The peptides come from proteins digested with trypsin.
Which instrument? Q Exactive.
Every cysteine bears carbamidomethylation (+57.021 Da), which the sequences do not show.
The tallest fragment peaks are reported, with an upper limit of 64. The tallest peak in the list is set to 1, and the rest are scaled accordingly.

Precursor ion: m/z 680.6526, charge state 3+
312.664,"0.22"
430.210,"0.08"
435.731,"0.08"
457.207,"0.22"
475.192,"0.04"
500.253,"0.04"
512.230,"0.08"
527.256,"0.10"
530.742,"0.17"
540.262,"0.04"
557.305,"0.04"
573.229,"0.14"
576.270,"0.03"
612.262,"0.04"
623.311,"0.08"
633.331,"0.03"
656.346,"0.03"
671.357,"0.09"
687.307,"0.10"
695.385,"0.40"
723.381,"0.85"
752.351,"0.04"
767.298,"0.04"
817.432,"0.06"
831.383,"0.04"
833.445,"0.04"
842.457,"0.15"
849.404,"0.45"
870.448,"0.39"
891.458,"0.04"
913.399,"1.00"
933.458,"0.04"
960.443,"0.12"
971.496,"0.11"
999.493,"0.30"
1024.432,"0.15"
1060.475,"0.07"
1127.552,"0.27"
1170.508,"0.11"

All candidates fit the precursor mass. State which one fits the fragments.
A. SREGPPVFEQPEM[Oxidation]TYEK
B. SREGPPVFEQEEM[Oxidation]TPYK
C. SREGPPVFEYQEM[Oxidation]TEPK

Answer: A
Matched b and y ions per candidate: 14 for A, 12 for B and 9 for C.

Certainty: confident
Matched peaks:
| m/z | ion |
|---|---|
| 312.664 | b6^2 |
| 430.210 | b4 |
| 435.731 | b8^2 |
| 457.207 | y7^2 |
| 475.192 | PEM[Oxidation]T internal |
| 500.253 | b9^2 |
| 512.230 | y8-H2O^2 |
| 527.256 | b5 |
| 540.262 | y4 |
| 623.311 | y5-CH4SO |
| 687.307 | y5 |
| 695.385 | a7 |
| 723.381 | b7 |
| 752.351 | y6-CH4SO |
| 767.298 | PEM[Oxidation]TYE internal |
| 842.457 | a8 |
| 849.404 | y7-CH4SO |
| 870.448 | b8 |
| 913.399 | y7 |
| 971.496 | a9 |
| 999.493 | b9 |
| 1024.432 | y8-NH3 |
| 1127.552 | b10 |
| 1170.508 | y9 |